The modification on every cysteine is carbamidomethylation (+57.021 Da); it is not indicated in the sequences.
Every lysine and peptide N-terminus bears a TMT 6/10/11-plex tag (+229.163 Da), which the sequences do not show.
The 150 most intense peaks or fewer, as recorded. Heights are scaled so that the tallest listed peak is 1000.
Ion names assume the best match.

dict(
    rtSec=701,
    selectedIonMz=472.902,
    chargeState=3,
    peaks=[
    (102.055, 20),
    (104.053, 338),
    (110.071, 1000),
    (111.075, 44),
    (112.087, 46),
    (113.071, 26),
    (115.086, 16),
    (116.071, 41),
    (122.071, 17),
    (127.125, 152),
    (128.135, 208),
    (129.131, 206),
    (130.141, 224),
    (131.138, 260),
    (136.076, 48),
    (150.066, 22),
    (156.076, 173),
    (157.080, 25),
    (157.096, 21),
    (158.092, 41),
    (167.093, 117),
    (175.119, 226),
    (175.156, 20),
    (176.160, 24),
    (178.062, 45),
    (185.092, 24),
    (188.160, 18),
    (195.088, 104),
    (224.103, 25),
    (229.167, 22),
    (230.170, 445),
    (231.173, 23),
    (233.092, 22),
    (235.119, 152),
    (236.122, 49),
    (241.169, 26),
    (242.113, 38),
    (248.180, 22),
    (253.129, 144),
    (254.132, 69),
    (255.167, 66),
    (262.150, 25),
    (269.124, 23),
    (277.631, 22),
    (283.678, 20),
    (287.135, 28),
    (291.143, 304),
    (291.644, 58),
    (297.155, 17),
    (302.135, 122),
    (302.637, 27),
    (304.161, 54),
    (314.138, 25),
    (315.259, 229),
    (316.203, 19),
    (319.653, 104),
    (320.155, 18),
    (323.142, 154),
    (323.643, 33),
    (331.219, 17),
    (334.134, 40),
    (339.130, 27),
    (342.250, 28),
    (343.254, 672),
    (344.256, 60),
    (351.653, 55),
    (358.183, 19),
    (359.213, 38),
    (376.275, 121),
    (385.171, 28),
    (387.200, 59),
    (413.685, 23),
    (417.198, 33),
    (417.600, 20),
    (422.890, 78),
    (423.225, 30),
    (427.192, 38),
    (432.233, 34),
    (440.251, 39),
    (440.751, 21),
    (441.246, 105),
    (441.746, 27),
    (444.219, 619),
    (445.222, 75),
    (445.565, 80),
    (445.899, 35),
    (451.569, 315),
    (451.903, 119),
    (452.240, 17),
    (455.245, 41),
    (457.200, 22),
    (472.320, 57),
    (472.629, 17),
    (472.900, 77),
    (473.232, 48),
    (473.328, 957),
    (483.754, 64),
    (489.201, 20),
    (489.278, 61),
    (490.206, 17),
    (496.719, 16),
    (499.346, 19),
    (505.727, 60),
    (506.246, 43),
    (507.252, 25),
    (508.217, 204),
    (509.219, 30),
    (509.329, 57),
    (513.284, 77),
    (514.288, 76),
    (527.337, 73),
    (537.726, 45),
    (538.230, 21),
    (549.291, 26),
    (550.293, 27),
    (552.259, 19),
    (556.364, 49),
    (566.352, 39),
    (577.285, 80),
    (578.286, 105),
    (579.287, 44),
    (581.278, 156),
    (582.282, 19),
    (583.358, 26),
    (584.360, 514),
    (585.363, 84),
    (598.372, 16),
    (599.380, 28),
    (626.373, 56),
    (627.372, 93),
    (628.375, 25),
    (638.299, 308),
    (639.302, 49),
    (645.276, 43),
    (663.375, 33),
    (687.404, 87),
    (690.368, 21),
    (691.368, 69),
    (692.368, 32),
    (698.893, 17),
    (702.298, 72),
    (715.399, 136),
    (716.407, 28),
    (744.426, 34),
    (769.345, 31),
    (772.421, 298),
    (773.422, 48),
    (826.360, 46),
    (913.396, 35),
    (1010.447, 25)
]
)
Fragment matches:
* 175.119 = y1
* 304.161 = y2
* 508.217 = y4
* 645.276 = y5
* 323.142 = y5++
* 702.298 = y6
* 351.653 = y6++
* 489.201 = y9++
* 537.726 = y10++
* 343.254 = b1
* 527.337 = b3
* 584.360 = b4
* 715.399 = b5
* 772.421 = b6
* 455.245 = b7++
* 483.754 = b8++
* 158.092 = y1-NH3
* 287.135 = y2-NH3
* 387.200 = y3-CH4SO
* 444.219 = y4-CH4SO
* 490.206 = y4-H2O
* 581.278 = y5-CH4SO
* 291.143 = y5-CH4SO++
* 314.138 = y5-H2O++
* 638.299 = y6-CH4SO
* 319.653 = y6-CH4SO++
* 826.360 = y8-CH4SO
* 913.396 = y9-CH4SO
* 457.200 = y9-CH4SO++
* 1010.447 = y10-CH4SO
* 505.727 = y10-CH4SO++
* 509.329 = b3-H2O
* 566.352 = b4-H2O
* 315.259 = a1
* 499.346 = a3
* 556.364 = a4
* 687.404 = a5
* 744.426 = a6
* 451.569 = precursor-CH4SO+++
* 472.900 = precursor+++
* 157.096 = internal PS-CO
* 167.093 = internal GH-CO
* 185.092 = internal PS
* 195.088 = internal GH
* 224.103 = internal PSG-H2O
* 242.113 = internal PSG
* 102.055 = immonium E
* 104.053 = immonium M
* 110.071 = immonium H
* 112.087 = immonium R-NH3
* 230.170 = intact tag
* 127.125 = tag reporter
* 128.135 = tag reporter
* 129.131 = tag reporter
* 130.141 = tag reporter
* 131.138 = tag reporter
* 111.075 = immonium H M+1
* 231.173 = intact tag M+1
* 291.644 = y5-CH4SO++ M+1
* 320.155 = y6-CH4SO++ M+1
* 323.643 = y5++ M+1
* 344.256 = b1 M+1
* 445.222 = y4-CH4SO M+1
* 451.903 = precursor-CH4SO+++ M+1
* 452.240 = precursor-CH4SO+++ M+2
* 473.232 = precursor+++ M+1
* 509.219 = y4 M+1
* 538.230 = y10++ M+1
* 582.282 = y5-CH4SO M+1
* 585.363 = b4 M+1
* 639.302 = y6-CH4SO M+1
* 716.407 = b5 M+1
* 773.422 = b6 M+1
Best candidate: IPSGMGHGM[+15.9949]ER
Posterior probability: 0.99
Modified residues: oxidation on M9
Calculated monoisotopic mass: 1415.6852 Da
Matched intensity: 69%
Cleavages seen: 10 of 10
From protein: Heterogeneous nuclear ribonucleoprotein M (HNRNPM, A0A8V1AIA0)
Protein positions: 467-477
Species: Gallus gallus
Neutral mass: 1415.684 Da

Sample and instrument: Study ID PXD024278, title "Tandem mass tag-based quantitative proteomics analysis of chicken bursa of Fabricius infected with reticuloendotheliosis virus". Origin (species): Gallus gallus. The study examines how reticuloendotheliosis virus infection changes the proteome of the chicken bursa of Fabricius over time. Uninfected control chickens were compared with chickens 7, 14, 21 and 28 days after intraperitoneal infection, three chickens per group, using TMT labelling with all groups pooled in each multiplexed set. Conditions of this sample: strain: specific-pathogen-free chicken; material: bursa of Fabricius; fraction: 5. Proteins were subjected to digestion with trypsin. Measured on Q Exactive Plus (HCD).